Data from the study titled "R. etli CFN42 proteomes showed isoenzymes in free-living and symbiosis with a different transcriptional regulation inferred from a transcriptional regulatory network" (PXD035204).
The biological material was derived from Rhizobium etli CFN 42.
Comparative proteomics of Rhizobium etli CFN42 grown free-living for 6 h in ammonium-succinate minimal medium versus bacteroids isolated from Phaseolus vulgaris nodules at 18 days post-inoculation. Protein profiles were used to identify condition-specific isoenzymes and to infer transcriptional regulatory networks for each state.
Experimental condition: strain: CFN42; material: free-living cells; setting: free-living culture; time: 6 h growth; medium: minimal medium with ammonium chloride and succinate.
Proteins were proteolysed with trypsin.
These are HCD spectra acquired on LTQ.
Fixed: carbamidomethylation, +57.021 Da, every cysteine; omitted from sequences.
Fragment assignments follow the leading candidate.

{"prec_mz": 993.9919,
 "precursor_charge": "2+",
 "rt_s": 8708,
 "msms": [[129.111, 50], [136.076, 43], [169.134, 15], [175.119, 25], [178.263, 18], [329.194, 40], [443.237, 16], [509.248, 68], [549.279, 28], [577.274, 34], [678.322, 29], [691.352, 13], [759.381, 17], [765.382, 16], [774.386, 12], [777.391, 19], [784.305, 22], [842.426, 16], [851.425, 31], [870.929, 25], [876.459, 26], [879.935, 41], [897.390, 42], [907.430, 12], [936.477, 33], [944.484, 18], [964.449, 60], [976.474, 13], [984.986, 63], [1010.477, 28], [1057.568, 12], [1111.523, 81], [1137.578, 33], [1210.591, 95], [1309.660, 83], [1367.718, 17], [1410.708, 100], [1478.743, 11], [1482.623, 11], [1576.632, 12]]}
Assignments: 136.076 -> immonium Y | 175.119 -> y1 | 509.248 -> y4 | 549.279 -> a6 | 577.274 -> b6 | 678.322 -> b7 | 759.381 -> b8-H2O | 765.382 -> y13-H2O(2+) | 774.386 -> y13(2+) | 777.391 -> b8 | 784.305 -> y6 | 842.426 -> y15-H2O(2+) | 851.425 -> y15(2+) | 870.929 -> y16-H2O(2+) | 876.459 -> b9 | 879.935 -> y16(2+) | 897.390 -> y7 | 936.477 -> y17(2+) | 984.986 -> p-H2O(2+) | 1010.477 -> y8 | 1111.523 -> y9 | 1210.591 -> y10 | 1309.660 -> y11 | 1410.708 -> y12 | 1478.743 -> b14
Peptide: DLGPGHTVVTILCDYGNR, probability 99%
Modifications: only the fixed ones
Chemical formula: C85H135N25O28S
Precursor mass error: +3.2 ppm
Matched intensity: 74%
Protein: Cysteine synthase protein (cysK2, Q2K9B6)
Protein's organism: Rhizobium etli
Order taken from the database: P4-G5, C13-D14, Y15-N17